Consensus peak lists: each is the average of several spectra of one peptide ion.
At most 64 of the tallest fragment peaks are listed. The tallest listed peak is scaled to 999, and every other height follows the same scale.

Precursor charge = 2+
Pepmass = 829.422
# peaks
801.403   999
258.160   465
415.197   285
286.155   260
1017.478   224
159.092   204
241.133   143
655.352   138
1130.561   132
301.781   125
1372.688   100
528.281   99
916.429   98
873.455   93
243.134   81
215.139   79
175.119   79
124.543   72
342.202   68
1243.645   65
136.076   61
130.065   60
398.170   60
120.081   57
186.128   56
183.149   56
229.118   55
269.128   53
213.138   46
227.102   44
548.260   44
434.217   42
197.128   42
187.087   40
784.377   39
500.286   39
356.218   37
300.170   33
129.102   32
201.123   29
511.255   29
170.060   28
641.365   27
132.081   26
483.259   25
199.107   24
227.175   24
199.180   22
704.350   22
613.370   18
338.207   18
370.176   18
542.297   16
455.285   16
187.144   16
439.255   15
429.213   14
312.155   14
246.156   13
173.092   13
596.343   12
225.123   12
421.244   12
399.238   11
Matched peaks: 159.09 is imm(W); 175.12 is y1; 187.14 is internal LT-CO; 197.13 is internal LT-H2O; 199.18 is internal LL-CO; 201.12 is internal VE-CO; 215.14 is internal LT; 225.12 is internal EL-H2O; 227.18 is internal LL; 229.12 is internal VE; 243.13 is internal EL; 246.16 is y2; 258.16 is a2; 286.16 is b2; 338.21 is internal ELL-H2O; 342.20 is internal VEL; 356.22 is internal ELL; 415.20 is b3; 434.22 is y4; 455.29 is internal VELL; 500.29 is a4; 528.28 is b4; 548.26 is y5; 613.37 is a5; 641.37 is b5; 704.35 is y7; 784.38 is y8-NH3; 801.40 is y8; 916.43 is y9; 1017.48 is y10; 1130.56 is y11; 1243.65 is y12; 1372.69 is y13
Candidate: WVELLTDPGVNGMAR (almost certain, 99%)
PTMs: none; Molecular formula: C73H116N20O22S; Intensity explained: 72%; From protein: Probable L,D-transpeptidase YcbB (ycbB, P22525)

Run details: The origin of the sample is Escherichia coli. Fragmentation mode: HCD.